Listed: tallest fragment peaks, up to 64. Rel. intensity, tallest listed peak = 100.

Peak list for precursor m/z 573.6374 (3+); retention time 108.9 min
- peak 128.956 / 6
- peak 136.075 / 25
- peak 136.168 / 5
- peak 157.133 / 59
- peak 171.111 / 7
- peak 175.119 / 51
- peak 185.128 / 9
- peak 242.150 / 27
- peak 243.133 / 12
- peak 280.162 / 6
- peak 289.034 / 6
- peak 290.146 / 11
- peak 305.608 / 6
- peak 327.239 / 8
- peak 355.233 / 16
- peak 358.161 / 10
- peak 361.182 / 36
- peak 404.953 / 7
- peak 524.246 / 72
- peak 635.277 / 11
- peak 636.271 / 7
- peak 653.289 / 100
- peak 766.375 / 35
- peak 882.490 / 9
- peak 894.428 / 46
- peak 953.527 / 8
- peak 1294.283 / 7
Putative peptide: AIGLLEDLGAIEYADR (0.99)
PTMs: none; Chemical formula: C76H123N19O26; Matched intensity: 92%; Cleavages seen: 11 of 15; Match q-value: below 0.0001; Species: Bacillus subtilis; Stretches of unproven order: A1-I2, L5-L8
Marked peaks: 653.289 [y5], 524.246 [y4], 157.133 [a2], 175.119 [y1], 894.428 [y8], 361.182 [y3], 766.375 [y6], 242.150 [b3], 136.075 [Imm-Y], 355.233 [b4], 243.133 [internal-LE], 635.277 [y5-H2O], 290.146 [y2], 358.161 [internal-LED], 882.490 [b9], 185.128 [b2], 327.239 [a4], 953.527 [b10], 171.111 [internal-IG]

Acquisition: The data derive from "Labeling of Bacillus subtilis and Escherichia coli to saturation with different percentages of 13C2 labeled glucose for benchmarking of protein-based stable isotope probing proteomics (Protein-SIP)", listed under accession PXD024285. The study covers Escherichia coli and Bacillus subtilis subsp. subtilis 6051-HGW. Conditions of this sample: strain: ATCC 6051; material: cells; medium: Bacillus minimal medium with glucose; treatment: glucose-2-13C labeling; dose: 0% 13C2 glucose (natural abundance). Proteolytic enzyme: trypsin. Instrument = Q Exactive Plus; fragmentation = HCD.